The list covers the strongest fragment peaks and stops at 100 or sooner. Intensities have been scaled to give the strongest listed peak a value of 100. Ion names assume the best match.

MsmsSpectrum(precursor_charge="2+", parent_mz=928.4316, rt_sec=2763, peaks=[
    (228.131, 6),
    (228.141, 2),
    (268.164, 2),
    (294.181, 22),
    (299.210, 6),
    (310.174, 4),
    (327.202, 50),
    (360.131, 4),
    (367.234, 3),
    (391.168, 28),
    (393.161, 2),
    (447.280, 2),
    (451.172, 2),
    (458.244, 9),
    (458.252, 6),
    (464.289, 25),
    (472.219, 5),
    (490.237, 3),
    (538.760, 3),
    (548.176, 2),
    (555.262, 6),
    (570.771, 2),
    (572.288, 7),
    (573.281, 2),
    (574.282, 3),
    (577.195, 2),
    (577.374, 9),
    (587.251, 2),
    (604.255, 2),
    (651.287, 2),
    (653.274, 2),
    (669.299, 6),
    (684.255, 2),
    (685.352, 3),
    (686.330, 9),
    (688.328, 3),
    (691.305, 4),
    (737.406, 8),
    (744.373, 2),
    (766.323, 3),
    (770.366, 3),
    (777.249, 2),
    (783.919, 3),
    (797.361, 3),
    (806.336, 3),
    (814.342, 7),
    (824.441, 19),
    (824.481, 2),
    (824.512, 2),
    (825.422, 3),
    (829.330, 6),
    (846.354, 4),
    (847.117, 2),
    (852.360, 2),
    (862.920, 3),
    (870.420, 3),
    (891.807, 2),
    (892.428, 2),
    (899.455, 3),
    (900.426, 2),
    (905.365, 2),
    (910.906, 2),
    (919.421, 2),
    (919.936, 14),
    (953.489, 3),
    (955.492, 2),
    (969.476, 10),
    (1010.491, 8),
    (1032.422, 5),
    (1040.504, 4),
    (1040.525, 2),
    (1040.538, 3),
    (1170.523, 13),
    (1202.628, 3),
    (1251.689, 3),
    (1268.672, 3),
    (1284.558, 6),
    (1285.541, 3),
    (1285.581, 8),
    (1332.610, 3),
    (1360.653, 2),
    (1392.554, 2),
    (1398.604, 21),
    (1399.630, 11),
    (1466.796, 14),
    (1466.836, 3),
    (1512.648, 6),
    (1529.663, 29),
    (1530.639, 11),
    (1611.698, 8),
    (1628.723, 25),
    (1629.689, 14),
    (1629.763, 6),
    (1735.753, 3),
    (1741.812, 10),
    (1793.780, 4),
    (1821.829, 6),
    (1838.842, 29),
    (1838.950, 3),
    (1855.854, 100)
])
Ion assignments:
m/z 294.181: y2
m/z 464.289: y4
m/z 577.374: y5
m/z 737.406: y6
m/z 824.441: y7
m/z 953.489: y8
m/z 1010.491: y9
m/z 1170.523: y10
m/z 1284.558: y11
m/z 1398.604: y12
m/z 1529.663: y13
m/z 1628.723: y14
m/z 1741.812: y15
m/z 228.131: b2
m/z 327.202: b3
m/z 458.244: b4
m/z 572.288: b5
m/z 686.330: b6
m/z 846.354: b7
m/z 1032.422: b9
m/z 1392.554: b12
m/z 691.305: y12-NH3++
m/z 1512.648: y13-NH3
m/z 1611.698: y14-NH3
m/z 806.336: y14-NH3++
m/z 310.174: b3-NH3
m/z 555.262: b5-NH3
m/z 669.299: b6-NH3
m/z 829.330: b7-NH3
m/z 299.210: a3
m/z 919.421: parent-H2O++
m/z 1855.854: parent
m/z 360.131: internal-MNN
Interpretation: NLVMNNC(+57.02)GESC(+57.02)IGIFK
How sure: high
Mods: carbamidomethylation on C7 and carbamidomethylation on C11
Chemical formula: C77H126N22O25S3
Calculated monoisotopic mass: 1854.8427 Da
Mass error: +3.2 ppm
Intensity explained: 59%
Cleavages seen: 13 of 15
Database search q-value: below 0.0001
Measured neutral mass: 1854.849 Da

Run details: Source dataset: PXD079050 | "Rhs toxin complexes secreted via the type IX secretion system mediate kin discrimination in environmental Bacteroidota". Sample origin: Chryseobacterium nematophagum. The sample: material: culture supernatant (secreted proteins); genotype: wild type; time: overnight culture; extract: TCA precipitation. Peptides were produced with trypsin as the protease. Data were collected on timsTOF HT.